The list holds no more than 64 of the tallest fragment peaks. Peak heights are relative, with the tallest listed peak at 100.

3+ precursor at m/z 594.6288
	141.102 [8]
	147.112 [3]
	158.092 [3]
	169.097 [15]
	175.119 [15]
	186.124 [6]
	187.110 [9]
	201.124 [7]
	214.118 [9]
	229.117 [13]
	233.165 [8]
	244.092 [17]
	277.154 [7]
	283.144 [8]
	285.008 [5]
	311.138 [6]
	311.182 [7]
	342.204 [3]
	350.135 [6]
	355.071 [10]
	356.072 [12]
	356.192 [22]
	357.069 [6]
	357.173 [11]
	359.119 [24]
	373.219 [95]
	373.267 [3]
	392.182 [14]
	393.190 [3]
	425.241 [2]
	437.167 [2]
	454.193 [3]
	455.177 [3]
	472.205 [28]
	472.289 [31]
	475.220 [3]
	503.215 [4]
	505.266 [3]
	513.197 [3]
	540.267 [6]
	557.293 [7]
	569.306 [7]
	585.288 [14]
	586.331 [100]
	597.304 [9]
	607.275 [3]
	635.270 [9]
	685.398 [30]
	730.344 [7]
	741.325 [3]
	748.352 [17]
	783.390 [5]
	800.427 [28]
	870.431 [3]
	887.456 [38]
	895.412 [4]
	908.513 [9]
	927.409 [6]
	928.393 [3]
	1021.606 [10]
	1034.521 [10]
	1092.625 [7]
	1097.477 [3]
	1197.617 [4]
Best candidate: LDQDLYFSDVNVPTR
Confidence: 0.99
Next best: none
Calculated mass: 1780.8632 Da | Precursor error: +0.8 ppm | Share of listed intensity explained: 79% | Bond coverage: 12 of 14 | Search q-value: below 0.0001 | Protein's organism: Bdellovibrio bacteriovorus | Neutral mass: 1780.865 Da | Residues whose order the peaks leave open: L1-D2, P13-T14
Peak annotations: y1-NH3+ (158.092) | y1+ (175.119) | VN-CO internal (186.124) | y3++ (187.110) | a2+ (201.124) | VN internal (214.118) | b2+ (229.117) | DQ internal (244.092) | LY internal (277.154) | YF-CO internal (283.144) | YF internal (311.138) | FSD internal (350.135) | y3-NH3+ (356.192) | b3+ (357.173) | DQD internal (359.119) | y3+ (373.219) | DLY internal (392.182) | b4-H2O+ (454.193) | b4-NH3+ (455.177) | b4+ (472.205) | y4+ (472.289) | YFSD internal (513.197) | a5+ (557.293) | y5-NH3+ (569.306) | b5+ (585.288) | y5+ (586.331) | y6+ (685.398) | b6-H2O+ (730.344) | b6+ (748.352) | y7-NH3+ (783.390) | y7+ (800.427) | y8-NH3+ (870.431) | y8+ (887.456) | b7+ (895.412) | y9+ (1034.521) | b9+ (1097.477)

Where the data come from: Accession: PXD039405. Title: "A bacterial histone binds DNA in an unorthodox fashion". Experimental condition: organism: Bdellovibrio bacteriovorus; material: cells; extract: whole cell extract; method: Q Exactive, HCD, 120 min gradient. Digestion: trypsin. Fragmentation: HCD.